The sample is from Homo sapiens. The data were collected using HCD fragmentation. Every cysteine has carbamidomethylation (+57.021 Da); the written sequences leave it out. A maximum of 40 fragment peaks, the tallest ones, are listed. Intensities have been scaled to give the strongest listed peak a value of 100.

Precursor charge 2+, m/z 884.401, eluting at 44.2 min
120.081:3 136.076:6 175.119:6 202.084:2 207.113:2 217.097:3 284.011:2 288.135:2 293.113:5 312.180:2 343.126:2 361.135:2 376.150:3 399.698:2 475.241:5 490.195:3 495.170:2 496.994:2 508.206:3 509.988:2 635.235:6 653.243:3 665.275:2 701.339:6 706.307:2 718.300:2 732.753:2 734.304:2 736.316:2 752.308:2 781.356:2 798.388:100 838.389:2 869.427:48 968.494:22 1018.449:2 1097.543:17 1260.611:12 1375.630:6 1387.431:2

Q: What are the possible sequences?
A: FSASDYEVAPPEYHR
Conf.: high
Alternative assignments: -

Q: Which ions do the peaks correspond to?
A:
- 120.081: immonium F
- 136.076: immonium Y
- 175.119: y1
- 207.113: a2
- 217.097: b2-H2O
- 288.135: b3-H2O
- 293.113: int. YE
- 312.180: y2
- 361.135: int. SASD
- 475.241: y3
- 490.195: b5-H2O
- 495.170: int. SDYE
- 508.206: b5
- 701.339: y5
- 781.356: y6-NH3
- 798.388: y6
- 869.427: y7
- 968.494: y8
- 1097.543: y9
- 1260.611: y10
- 1375.630: y11

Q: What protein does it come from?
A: Mortality factor 4-like protein 1 (MORF4L1, Q9UBU8), residues 345 to 359.

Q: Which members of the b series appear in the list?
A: b5.